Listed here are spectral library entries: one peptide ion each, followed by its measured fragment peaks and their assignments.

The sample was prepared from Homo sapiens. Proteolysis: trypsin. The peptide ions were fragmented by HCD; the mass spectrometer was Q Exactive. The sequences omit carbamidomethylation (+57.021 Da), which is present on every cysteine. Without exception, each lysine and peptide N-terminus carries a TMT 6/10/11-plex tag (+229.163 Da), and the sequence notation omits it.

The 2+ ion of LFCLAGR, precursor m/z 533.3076
peak 120.081 21 <Imm-F>
peak 133.043 6 <Imm-C(cam)>
peak 136.076 4
peak 149.044 4
peak 157.133 2
peak 158.092 20 <y1-17>
peak 159.091 4
peak 165.102 2
peak 167.055 12
peak 173.149 5
peak 175.119 36 <y1>
peak 176.159 4
peak 186.152 4
peak 187.143 6
peak 188.160 9
peak 197.128 2
peak 198.088 3
peak 198.632 7
peak 215.113 6 <y2-17>
peak 215.139 2
peak 221.084 8
peak 225.043 19
peak 227.022 4
peak 229.166 6
peak 230.170 100 <intact tag>
peak 232.140 2 <y2>
peak 239.095 30
peak 245.124 2
peak 246.126 6
peak 248.181 42
peak 254.147 5
peak 263.138 4
peak 274.121 2
peak 286.149 5 <y3-17>
peak 299.062 15
peak 303.177 2 <y3>
peak 308.107 8
peak 315.260 14 <a1>
peak 317.201 4
peak 329.238 2
peak 330.180 2
peak 331.253 2
peak 343.254 29 <b1>
peak 345.158 4 <CLA internal>
peak 365.239 38
peak 376.275 48
peak 392.191 2
peak 416.259 2 <y4>
peak 421.191 7 <FCL internal>
peak 432.229 11
peak 433.296 8
peak 462.326 4 <a2>
peak 464.268 2
peak 471.311 5
peak 472.314 5 <b2-18>
peak 480.311 2
peak 489.360 24
peak 490.320 16 <b2>
peak 494.279 5
peak 501.629 2
peak 504.335 9
peak 507.348 5
peak 515.265 4
peak 522.275 6
peak 523.341 4
peak 535.306 2
peak 542.351 8
peak 543.353 11
peak 559.346 9
peak 565.280 2
peak 576.290 6 <y5>
peak 590.328 2
peak 591.334 18
peak 592.794 7
peak 602.443 4
peak 622.357 6 <a3>
peak 623.317 2
peak 643.318 12
peak 650.353 28 <b3>
peak 651.312 9
peak 655.431 5
peak 656.436 9
peak 656.820 2
peak 657.316 16
peak 662.372 9
peak 703.488 7
peak 721.395 2
peak 722.400 5
peak 723.360 15 <y6>
peak 735.441 7 <a4>
peak 755.377 4
peak 763.438 13 <b4>
peak 792.354 11
peak 834.477 9 <b5>
peak 836.444 8
peak 893.464 5
peak 906.516 5
peak 907.475 17
peak 908.476 28
peak 911.485 22
ID confidence: 99%